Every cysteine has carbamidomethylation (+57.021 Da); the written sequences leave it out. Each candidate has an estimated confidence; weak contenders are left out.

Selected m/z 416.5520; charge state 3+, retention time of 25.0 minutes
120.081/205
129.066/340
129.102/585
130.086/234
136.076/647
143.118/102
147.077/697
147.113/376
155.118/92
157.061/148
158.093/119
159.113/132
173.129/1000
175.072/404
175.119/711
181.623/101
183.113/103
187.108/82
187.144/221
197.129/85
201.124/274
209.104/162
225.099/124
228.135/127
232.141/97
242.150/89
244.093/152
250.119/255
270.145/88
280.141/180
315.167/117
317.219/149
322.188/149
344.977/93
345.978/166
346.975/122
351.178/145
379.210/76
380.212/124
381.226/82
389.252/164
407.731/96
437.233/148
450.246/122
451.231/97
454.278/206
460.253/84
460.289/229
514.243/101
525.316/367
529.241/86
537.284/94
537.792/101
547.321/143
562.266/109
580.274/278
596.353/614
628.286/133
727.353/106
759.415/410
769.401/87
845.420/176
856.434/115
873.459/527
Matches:
- SSSLNYAAHAVK | almost certain, 99%
Calculated mass: 1246.6306 Da; Error: +2.9 ppm; Intensity explained: 60%; Backbone bonds with an ion: 8 of 11; Protein: Ubiquinone biosynthesis O-methyltransferase, mitochondrial (Coq3, A0A9J7FKH8); Location: 323-334; Neutral mass: 1246.634 Da; Order not shown by the fragments: S3-L4, A10-V11
Labelled peaks: 129.10 = y1-H2O+ | 130.09 = y1-NH3+ | 136.08 = immonium Y | 147.08 = a2+ | 147.11 = y1+ | 157.06 = b2-H2O+ | 159.11 = y3++ | 173.13 = int SL-CO | 175.07 = b2+ | 183.11 = int SL-H2O | 201.12 = int SL | 209.10 = int AH | 228.14 = int LN | 244.09 = b3-H2O+ | 280.14 = int AAH | 315.17 = int SLN | 317.22 = y3+ | 351.18 = int AAHA | 379.21 = int AHAV | 380.21 = y7++ | 437.23 = y8++ | 454.28 = y4+ | 525.32 = y5+ | 596.35 = y6+ | 759.42 = y7+ | 856.43 = y8-NH3+ | 873.46 = y8+

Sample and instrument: The sample material stems from Cricetulus griseus. Digested with trypsin. The measurements used Orbitrap Eclipse as the mass spectrometer and HCD for fragmentation.